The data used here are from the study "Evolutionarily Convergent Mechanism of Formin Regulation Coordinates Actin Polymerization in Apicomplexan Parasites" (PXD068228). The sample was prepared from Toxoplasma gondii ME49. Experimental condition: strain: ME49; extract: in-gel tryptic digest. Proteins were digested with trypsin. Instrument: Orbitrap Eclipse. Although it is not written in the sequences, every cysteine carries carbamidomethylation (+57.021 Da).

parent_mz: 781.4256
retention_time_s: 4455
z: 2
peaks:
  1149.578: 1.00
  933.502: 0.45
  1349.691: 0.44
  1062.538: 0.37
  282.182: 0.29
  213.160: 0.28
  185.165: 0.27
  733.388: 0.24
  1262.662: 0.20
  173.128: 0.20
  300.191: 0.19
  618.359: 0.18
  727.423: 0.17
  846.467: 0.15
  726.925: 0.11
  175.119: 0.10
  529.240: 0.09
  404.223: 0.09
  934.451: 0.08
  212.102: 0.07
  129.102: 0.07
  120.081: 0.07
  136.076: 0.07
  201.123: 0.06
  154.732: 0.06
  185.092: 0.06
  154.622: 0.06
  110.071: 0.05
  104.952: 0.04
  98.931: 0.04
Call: VLSISESIDTIQTR
Probability: 99%
PTMs: none; Molecular formula: C66H116N18O25; Cleavages seen: 10 of 13; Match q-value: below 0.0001; Source protein: Uncharacterized protein (TGME49_260520, S8F4B9); Protein's organism: Toxoplasma gondii
Peaks accounted for:
173.128,LS-28 internal
175.119,y1
185.165,a2
201.123,LS internal
213.160,b2
282.182,b3-18
300.191,b3
404.223,y3
618.359,y5
733.388,y6
846.467,y7
933.502,y8
1062.538,y9
1149.578,y10
1262.662,y11
1349.691,y12